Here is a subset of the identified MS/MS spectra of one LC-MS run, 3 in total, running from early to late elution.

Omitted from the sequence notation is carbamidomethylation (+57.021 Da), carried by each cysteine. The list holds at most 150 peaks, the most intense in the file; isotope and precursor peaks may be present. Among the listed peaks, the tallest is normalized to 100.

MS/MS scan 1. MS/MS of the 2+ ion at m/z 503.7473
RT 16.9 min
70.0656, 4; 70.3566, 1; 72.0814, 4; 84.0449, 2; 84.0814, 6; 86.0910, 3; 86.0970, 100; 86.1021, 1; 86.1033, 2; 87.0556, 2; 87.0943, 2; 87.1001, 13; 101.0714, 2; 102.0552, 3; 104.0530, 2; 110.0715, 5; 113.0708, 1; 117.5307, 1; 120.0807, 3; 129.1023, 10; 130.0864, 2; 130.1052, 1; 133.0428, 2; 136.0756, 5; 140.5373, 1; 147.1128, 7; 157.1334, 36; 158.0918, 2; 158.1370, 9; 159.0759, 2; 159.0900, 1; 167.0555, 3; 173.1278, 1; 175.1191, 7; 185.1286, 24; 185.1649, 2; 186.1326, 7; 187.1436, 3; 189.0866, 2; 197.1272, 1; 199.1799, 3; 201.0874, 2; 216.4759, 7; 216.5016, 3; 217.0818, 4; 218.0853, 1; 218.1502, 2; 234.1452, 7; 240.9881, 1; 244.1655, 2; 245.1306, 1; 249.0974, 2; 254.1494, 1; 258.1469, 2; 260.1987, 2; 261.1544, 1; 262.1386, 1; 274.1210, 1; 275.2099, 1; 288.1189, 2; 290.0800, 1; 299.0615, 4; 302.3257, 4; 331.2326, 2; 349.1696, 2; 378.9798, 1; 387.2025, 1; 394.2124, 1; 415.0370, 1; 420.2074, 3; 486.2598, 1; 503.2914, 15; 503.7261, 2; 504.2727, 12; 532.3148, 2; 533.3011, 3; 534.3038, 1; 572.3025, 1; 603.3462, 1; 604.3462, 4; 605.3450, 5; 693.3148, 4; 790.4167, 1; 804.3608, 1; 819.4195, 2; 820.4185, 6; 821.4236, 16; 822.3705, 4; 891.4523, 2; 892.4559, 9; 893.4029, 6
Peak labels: y1 +K at 147.1128, y2 +S at 234.1452, y3 +D at 349.1696, y4 +A at 420.2074, y5 +I at 533.3011, y6 +C at 693.3148, y7 +E at 822.3705, y8 +A at 893.4029, b2 +IA at 185.1286, y1-H2O at 129.1023, y1-NH3 at 130.0864, y5-H2O^2 at 258.1469, y7-H2O at 804.3608, a2 at 157.1334, AE internal at 201.0874, CI internal at 274.1210, EC internal at 290.0800, immonium E-H2O at 84.0449, immonium K-NH3 at 84.0814, immonium L/I at 86.0970, immonium E at 102.0552, immonium C(cam) at 133.0428, y1-H2O iso1 at 130.1052, a2 iso1 at 158.1370, b2 iso1 at 186.1326, y5 iso1 at 534.3038
Best match: IAECIADSK, probability 0.99
Mods: only the fixed ones | Chemical formula: C41H71N11O16S | Intensity explained: 55% | Bonds covered: 8 of 8 | Protein's organism: Giardia duodenalis

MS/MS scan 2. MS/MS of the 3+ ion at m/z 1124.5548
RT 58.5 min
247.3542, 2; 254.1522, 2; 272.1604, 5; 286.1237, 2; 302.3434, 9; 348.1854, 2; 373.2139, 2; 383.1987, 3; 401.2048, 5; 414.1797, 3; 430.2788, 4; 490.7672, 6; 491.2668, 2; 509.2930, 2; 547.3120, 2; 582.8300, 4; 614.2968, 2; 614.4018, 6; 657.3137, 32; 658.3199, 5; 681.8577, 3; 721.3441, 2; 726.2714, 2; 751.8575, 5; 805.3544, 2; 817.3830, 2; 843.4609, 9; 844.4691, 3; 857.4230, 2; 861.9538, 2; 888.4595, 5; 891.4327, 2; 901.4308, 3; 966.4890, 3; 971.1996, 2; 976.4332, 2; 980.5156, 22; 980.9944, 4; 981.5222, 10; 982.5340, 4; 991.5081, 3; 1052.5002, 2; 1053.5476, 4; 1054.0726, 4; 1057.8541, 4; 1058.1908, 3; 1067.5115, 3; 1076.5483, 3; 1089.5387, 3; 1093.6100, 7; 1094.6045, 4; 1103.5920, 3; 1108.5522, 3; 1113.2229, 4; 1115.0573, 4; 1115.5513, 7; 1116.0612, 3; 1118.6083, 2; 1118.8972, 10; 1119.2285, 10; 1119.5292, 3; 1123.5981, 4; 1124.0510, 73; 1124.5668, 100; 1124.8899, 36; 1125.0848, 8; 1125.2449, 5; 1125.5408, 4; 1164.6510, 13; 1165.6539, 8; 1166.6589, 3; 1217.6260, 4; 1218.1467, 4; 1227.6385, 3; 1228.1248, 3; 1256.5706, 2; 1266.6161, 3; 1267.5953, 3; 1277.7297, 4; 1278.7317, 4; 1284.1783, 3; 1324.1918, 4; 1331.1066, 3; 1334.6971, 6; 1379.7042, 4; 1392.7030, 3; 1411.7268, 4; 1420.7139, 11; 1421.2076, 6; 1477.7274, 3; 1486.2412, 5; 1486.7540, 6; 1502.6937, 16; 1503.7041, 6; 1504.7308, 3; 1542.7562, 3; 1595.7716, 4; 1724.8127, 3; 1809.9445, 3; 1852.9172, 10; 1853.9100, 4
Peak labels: y4 at 430.2788, y6 +AI at 614.4018, y8 +ND at 843.4609, y9 +H at 980.5156, y9^2 at 490.7672, y10 +I at 1093.6100, y10^2 at 547.3120, y11 +A at 1164.6510, y11^2 at 582.8300, y22^2 at 1227.6385, y23^2 +L at 1284.1783, y24^2 +T at 1334.6971, y26^2 +GD at 1420.7139, y27^2 +M at 1486.2412, b3 +SLA at 272.1604, b4 +E at 401.2048, b8 at 805.3544, b29^2 at 1542.7562, y26-H2O^2 at 1411.7268, y27-NH3^2 at 1477.7274, b3-H2O at 254.1522, b4-H2O at 383.1987, b23-NH3^2 at 1256.5706, prec-NH3^3 at 1118.8972, y9^2 iso1 at 491.2668, y8 iso1 at 844.4691, y9 iso1 at 981.5222, y9 iso2 at 982.5340, y10 iso1 at 1094.6045, prec-NH3^3 iso1 at 1119.2285, y11 iso1 at 1165.6539, y11 iso2 at 1166.6589, y26^2 iso1 at 1421.2076, y27^2 iso1 at 1486.7540
Best match: SLAEMGDTLNNVETNFQNQTAIHNDAIAALR, probability 0.90
Mods: none | Chemical formula: C141H227N43O51S | Intensity explained: 29% | Bonds covered: 13 of 30

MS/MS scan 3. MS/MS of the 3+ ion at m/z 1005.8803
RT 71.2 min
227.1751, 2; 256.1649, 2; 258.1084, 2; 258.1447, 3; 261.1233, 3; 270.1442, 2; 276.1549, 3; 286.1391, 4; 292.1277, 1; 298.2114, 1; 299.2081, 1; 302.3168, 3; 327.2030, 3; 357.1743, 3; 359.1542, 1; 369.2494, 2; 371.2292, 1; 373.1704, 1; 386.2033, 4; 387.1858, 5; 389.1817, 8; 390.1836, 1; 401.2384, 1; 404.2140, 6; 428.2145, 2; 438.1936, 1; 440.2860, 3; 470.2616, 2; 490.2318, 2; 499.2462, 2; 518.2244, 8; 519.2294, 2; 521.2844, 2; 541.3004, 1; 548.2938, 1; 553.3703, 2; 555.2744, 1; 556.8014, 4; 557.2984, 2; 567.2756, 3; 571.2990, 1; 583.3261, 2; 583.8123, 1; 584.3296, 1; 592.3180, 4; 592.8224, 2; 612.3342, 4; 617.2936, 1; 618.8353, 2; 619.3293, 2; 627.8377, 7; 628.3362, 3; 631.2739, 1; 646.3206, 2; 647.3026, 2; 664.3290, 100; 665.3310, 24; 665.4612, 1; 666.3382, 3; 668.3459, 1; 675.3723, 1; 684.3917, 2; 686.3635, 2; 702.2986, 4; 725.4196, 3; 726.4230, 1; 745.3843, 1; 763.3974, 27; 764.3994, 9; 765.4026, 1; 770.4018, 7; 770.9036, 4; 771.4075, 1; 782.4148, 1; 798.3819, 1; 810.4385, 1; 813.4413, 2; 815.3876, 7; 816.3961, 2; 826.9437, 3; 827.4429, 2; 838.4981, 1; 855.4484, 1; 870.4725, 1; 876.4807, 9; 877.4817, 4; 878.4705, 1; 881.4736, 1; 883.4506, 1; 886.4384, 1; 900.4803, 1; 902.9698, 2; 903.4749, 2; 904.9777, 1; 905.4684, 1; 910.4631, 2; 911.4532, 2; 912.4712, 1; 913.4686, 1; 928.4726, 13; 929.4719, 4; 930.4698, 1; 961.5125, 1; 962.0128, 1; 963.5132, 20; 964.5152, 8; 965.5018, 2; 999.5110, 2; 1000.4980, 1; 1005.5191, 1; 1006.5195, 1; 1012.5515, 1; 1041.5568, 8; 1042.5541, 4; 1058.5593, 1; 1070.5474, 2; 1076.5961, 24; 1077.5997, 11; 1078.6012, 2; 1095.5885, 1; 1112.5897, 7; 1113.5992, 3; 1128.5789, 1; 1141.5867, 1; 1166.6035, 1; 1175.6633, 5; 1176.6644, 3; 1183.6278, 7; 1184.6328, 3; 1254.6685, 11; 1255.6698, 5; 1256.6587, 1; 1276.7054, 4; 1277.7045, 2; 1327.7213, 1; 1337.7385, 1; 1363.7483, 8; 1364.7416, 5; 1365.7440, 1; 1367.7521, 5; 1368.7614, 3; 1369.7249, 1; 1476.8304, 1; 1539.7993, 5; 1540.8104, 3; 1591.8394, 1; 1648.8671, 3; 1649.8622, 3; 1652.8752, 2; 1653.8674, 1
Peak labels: y2 +EK at 276.1549, y3 +Q at 404.2140, y4 +Y at 567.2756, y5 +P at 664.3290, y6 +V at 763.3974, y7 +L at 876.4807, y8 +S at 963.5132, y9 +L at 1076.5961, y10 +V at 1175.6633, y11 +T at 1276.7054, y12 +S at 1363.7483, y13 +I at 1476.8304, y15 +GD at 1648.8671, b3 +DKD at 359.1542, b7 at 702.2986, b8 +L at 815.3876, b9 +I at 928.4726, b10 +L at 1041.5568, b10^2 at 521.2844, b11 +A at 1112.5897, b11^2 at 556.8014, b12 +A at 1183.6278, b12^2 at 592.3180, b13 +A at 1254.6685, b13^2 at 627.8377, b14 +I at 1367.7521, b16 +GD at 1539.7993, b16^2 at 770.4018, b17 +I at 1652.8752, b17^2 at 826.9437, y2-H2O at 258.1447, y3-H2O at 386.2033, y3-NH3 at 387.1858, y5-H2O at 646.3206, y5-NH3 at 647.3026, y6-H2O at 745.3843, b9-H2O at 910.4631, b9-NH3 at 911.4532, b12-NH3 at 1166.6035, b13-H2O^2 at 618.8353, b13-NH3^2 at 619.3293, b14-H2O^2 at 675.3723, b19-NH3^2 at 912.4712, b20-H2O^2 at 961.5125, a9 at 900.4803, LI internal at 227.1751, LAA internal at 256.1649, QE internal at 258.1084, PY internal at 261.1233, IGD internal at 286.1391, YQ internal at 292.1277, ALI internal at 298.2114, LAAA internal at 327.2030, AIGD internal at 357.1743, ILAA internal at 369.2494, GDIS internal at 373.1704, PYQ internal at 389.1817, ISTV internal at 401.2384, PYQE internal at 518.2244, PYQ internal iso1 at 390.1836, PYQE internal iso1 at 519.2294, b11^2 iso1 at 557.2984, b12^2 iso1 at 592.8224, b13^2 iso1 at 628.3362, y5 iso1 at 665.3310, y5 iso2 at 666.3382, y6 iso1 at 764.3994, y6 iso2 at 765.4026, b16^2 iso1 at 770.9036, b16^2 iso2 at 771.4075, b8 iso1 at 816.3961, b17^2 iso1 at 827.4429, y7 iso1 at 877.4817, b9 iso1 at 929.4719, b9 iso2 at 930.4698, b20-H2O^2 iso1 at 962.0128, y8 iso1 at 964.5152, b10 iso1 at 1042.5541, y9 iso1 at 1077.5997, y9 iso2 at 1078.6012, b11 iso1 at 1113.5992, y10 iso1 at 1176.6644, b12 iso1 at 1184.6328, b13 iso1 at 1255.6698, y11 iso1 at 1277.7045, y12 iso1 at 1364.7416, y12 iso2 at 1365.7440, b14 iso1 at 1368.7614, b16 iso1 at 1540.8104, y15 iso1 at 1649.8622, b17 iso1 at 1653.8674
Best match: DKDGNTALILAAAIGDISTVLSLVPYQEK, probability 0.99
Mods: none | Chemical formula: C134H223N33O45 | Intensity explained: 85% | Bonds covered: 21 of 28

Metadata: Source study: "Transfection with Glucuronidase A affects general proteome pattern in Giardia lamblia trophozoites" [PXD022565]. Sampled organism(s): Giardia duodenalis assemblage B. The sample: strain: WBC6; material: trophozoites; genotype: wild type (untransfected); medium: modified TYI-S-33. Enzyme used for proteolysis: trypsin. MS2 spectra: HCD, acquired on Q Exactive HF.